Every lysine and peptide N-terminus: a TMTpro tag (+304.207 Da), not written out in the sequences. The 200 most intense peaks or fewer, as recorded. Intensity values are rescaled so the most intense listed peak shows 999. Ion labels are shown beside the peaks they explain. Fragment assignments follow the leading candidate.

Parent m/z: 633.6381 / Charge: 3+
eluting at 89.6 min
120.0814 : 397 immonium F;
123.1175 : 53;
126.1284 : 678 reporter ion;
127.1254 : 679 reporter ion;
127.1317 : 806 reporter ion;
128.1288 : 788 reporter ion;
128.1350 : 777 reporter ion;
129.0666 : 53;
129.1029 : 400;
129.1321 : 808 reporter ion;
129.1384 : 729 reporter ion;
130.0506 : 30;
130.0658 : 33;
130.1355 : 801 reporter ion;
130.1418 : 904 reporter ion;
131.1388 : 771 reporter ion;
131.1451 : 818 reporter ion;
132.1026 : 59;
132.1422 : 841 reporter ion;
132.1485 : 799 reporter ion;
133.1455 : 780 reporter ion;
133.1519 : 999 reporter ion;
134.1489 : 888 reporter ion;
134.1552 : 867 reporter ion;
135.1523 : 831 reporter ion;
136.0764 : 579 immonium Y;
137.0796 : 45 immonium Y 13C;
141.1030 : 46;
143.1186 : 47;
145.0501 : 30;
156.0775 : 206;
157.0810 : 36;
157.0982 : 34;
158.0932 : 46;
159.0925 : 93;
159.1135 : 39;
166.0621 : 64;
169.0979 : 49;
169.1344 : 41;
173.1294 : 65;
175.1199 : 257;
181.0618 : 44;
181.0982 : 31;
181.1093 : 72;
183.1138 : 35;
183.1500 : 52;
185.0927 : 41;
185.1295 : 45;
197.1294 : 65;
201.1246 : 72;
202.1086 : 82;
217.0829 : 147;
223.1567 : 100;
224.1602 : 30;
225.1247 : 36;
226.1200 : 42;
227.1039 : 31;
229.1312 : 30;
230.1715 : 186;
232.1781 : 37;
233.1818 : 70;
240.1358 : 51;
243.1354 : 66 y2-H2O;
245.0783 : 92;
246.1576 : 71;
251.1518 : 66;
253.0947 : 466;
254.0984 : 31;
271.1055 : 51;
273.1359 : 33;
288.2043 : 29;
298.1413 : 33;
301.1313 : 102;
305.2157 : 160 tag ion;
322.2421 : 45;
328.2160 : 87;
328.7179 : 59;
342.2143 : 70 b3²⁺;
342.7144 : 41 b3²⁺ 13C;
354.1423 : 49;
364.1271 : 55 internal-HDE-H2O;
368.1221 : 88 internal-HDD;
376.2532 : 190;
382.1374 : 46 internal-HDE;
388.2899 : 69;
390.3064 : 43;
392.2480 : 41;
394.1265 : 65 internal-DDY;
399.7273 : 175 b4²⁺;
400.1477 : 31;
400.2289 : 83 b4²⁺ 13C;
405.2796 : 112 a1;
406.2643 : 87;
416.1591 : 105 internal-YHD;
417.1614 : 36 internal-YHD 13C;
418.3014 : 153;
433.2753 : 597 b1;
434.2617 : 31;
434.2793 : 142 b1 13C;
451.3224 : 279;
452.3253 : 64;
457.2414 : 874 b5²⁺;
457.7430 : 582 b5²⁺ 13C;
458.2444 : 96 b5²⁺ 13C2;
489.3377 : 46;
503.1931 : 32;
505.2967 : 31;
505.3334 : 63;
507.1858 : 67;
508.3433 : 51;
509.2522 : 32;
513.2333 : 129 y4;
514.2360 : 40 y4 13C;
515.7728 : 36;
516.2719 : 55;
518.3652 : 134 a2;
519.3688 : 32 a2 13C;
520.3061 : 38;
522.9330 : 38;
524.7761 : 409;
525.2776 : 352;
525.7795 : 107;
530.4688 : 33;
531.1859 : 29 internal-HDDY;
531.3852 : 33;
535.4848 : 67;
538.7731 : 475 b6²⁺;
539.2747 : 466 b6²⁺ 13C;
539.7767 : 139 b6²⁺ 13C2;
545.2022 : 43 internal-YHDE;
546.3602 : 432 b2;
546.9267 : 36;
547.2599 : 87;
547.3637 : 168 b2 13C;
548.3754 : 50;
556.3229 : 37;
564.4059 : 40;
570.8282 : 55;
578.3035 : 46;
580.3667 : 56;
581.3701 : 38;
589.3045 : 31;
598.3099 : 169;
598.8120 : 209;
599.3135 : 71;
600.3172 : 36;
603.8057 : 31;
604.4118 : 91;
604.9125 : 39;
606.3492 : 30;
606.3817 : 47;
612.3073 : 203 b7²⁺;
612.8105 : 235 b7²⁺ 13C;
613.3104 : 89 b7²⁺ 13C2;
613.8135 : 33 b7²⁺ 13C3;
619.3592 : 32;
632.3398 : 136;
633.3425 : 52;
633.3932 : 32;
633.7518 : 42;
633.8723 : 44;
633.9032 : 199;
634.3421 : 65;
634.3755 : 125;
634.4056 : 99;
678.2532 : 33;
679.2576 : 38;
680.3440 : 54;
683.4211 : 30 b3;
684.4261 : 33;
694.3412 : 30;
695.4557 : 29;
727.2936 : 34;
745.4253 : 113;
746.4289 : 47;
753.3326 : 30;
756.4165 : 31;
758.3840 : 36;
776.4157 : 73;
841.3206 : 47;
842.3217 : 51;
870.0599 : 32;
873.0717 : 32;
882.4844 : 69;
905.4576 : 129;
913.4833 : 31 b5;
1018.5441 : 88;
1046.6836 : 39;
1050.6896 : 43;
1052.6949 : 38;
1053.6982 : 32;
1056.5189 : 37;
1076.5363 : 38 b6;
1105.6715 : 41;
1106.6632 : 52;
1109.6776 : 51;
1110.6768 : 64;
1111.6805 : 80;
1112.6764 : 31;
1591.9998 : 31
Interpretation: QLHDDYFYHDEL
Conf.: very high
Modified residues: only the fixed ones
Elemental formula: C81[13C]7H120N18[15N]2O27
Matched intensity: 68%
Cleavages seen: 8 of 11
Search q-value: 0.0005
Protein match: Reticulocalbin-2 (Rcn2, Q8BP92)
Order not fixed by the main ion series: H9-L12

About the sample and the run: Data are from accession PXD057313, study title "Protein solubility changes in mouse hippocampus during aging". Species of origin: Mus musculus. Conditions of this sample: run type: fraction series; material: hippocampus; fraction: 27. Digestion protease: trypsin. Instrument: Orbitrap Exploris 480 (fragmentation by HCD).